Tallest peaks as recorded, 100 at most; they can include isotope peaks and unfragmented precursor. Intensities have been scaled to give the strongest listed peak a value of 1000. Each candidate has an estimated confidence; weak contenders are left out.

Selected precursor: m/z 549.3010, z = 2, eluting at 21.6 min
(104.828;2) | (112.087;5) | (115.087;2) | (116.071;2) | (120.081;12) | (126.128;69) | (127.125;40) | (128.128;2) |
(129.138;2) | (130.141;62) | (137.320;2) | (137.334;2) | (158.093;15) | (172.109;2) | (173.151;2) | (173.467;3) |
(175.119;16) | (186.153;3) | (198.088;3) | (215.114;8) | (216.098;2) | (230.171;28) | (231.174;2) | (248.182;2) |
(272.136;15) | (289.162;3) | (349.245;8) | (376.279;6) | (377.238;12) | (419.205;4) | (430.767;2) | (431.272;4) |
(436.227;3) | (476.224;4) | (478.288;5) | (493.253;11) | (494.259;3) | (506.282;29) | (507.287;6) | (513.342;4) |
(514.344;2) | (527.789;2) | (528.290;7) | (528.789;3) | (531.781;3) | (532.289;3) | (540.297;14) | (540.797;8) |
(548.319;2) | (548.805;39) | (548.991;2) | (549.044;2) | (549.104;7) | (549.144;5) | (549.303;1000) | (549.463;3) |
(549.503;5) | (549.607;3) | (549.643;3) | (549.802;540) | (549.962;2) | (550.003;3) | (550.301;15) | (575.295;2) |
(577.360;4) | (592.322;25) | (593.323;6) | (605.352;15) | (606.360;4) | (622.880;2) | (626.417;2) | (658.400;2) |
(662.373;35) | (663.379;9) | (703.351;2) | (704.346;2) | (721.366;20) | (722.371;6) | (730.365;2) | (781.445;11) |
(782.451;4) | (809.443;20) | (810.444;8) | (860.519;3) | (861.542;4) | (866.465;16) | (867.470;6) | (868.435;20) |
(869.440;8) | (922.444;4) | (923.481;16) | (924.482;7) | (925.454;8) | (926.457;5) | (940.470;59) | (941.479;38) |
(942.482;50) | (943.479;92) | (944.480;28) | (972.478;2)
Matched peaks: {"175.119": "y1 +R", "289.162": "y3 +GG", "436.227": "y4 +F", "493.253": "y5 +G", "592.322": "y6 +V", "721.366": "y7 +E", "377.238": "b1 +(+229.16)-F", "506.282": "b2 +E", "605.352": "b3 +V", "662.373": "b4 +G", "809.443": "b5 +F", "866.465": "b6 +G", "923.481": "b7 +G", "158.093": "y1-NH3", "215.114": "y2-NH3", "272.136": "y3-NH3", "419.205": "y4-NH3", "476.224": "y5-NH3", "575.295": "y6-NH3", "703.351": "y7-H2O", "349.245": "a1", "478.288": "a2", "577.360": "a3", "781.445": "a5", "540.297": "precursor-H2O 2+", "549.303": "precursor 2+", "112.087": "imm R-NH3", "120.081": "imm F", "230.171": "whole tag", "126.128": "tag reporter", "127.125": "tag reporter", "128.128": "tag reporter", "129.138": "tag reporter", "130.141": "tag reporter", "231.174": "whole tag M+1", "494.259": "y5 M+1", "507.287": "b2 M+1", "540.797": "precursor-H2O 2+ M+1", "593.323": "y6 M+1", "606.360": "b3 M+1", "663.379": "b4 M+1", "722.371": "y7 M+1", "782.451": "a5 M+1", "810.444": "b5 M+1", "867.470": "b6 M+1", "924.482": "b7 M+1"}
Ranking:
  (+229.16)-FEVGFGGR (almost certain, 99%)
Modifications: a TMT 6/10/11-plex tag on the N-terminus; Chemical formula: C48[13C]4H77N12[15N]O13; Calculated mass: 1096.5868 Da; Explained intensity: 61%; Backbone bonds with an ion: 7 of 7; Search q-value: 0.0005; Residues the ladder does not order: none

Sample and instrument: The biological material was derived from Chlamydomonas reinhardtii. Sample details: material: extracellular vesicles from culture medium. Protease for the digest: trypsin. Data were collected with HCD fragmentation on Orbitrap Fusion.